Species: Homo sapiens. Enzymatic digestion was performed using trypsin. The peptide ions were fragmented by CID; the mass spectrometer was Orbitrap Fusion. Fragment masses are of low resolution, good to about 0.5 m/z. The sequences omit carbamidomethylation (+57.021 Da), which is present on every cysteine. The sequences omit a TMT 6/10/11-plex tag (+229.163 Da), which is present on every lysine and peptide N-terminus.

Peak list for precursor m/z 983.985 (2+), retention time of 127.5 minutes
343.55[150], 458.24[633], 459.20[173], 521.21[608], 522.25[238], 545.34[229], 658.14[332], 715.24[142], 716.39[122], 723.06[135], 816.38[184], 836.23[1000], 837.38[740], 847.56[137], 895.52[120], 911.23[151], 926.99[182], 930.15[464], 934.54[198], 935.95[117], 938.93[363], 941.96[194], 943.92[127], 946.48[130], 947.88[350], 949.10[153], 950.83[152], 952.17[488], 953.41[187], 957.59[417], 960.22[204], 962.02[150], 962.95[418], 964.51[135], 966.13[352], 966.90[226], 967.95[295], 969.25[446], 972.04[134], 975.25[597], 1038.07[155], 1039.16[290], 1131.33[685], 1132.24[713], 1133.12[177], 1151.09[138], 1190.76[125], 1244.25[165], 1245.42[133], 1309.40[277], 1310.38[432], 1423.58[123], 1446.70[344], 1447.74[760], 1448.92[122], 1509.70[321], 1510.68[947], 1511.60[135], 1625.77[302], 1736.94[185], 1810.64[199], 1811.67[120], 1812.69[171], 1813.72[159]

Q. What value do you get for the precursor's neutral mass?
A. 1965.955 Da, from (m/z − 1.00728) × 2.

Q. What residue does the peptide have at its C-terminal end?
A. R, that is, arginine.

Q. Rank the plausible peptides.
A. IDSLGTLSDLSDCEGR, high, 99%

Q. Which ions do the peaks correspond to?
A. 458.24 (b2) | 459.20 (b2 M+1) | 521.21 (y4) | 522.25 (y4 M+1) | 545.34 (b3) | 658.14 (b4) | 715.24 (b5) | 723.06 (y6) | 816.38 (b6) | 836.23 (y7) | 975.25 (p-18(2+)) | 1131.33 (b9) | 1309.40 (y12) | 1446.70 (b12) | 1509.70 (y14)